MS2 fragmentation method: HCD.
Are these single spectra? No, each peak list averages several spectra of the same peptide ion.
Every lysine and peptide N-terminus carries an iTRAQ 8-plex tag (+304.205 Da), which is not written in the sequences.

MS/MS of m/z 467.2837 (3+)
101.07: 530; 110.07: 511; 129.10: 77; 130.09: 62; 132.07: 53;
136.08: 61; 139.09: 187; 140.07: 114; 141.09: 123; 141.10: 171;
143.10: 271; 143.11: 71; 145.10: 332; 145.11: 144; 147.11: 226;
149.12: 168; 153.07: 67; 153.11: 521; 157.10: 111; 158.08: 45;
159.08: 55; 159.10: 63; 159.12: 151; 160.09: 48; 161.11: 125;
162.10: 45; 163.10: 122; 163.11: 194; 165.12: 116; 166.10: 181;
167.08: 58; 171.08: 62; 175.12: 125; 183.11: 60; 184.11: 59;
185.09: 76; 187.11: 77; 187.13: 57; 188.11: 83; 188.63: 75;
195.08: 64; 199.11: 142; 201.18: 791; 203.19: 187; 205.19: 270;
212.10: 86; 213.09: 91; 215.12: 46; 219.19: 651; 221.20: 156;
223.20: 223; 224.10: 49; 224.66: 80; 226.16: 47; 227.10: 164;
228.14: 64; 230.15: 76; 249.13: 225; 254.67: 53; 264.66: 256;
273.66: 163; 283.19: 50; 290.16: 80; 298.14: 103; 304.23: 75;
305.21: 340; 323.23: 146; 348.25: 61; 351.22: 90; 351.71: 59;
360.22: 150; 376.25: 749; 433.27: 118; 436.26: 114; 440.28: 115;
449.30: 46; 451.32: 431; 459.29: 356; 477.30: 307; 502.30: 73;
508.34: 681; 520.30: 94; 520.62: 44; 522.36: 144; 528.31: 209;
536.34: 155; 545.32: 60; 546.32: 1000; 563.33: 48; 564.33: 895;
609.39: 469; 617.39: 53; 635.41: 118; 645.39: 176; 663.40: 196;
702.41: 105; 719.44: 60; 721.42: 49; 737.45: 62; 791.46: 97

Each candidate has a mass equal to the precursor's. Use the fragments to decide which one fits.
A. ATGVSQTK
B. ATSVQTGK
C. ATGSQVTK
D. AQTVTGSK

ATSVQTGK (B). b and y ion matches: 4 for A, 11 for B, 4 for C and 3 for D.

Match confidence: 99%
Labelled peaks: 451.32 y1 +K, 226.16 y1²⁺, 508.34 y2 +G, 254.67 y2²⁺, 609.39 y3 +T, 737.45 y4 +Q, 376.25 b1 +A, 477.30 b2 +T, 564.33 b3 +S, 663.40 b4 +V, 791.46 b5 +Q, 719.44 y4-H2O, 360.22 y4-H2O²⁺, 459.29 b2-H2O, 546.32 b3-H2O, 645.39 b4-H2O, 348.25 a1, 449.30 a2, 536.34 a3, 635.41 a4, 101.07 imm. Q, 305.21 cleaved tag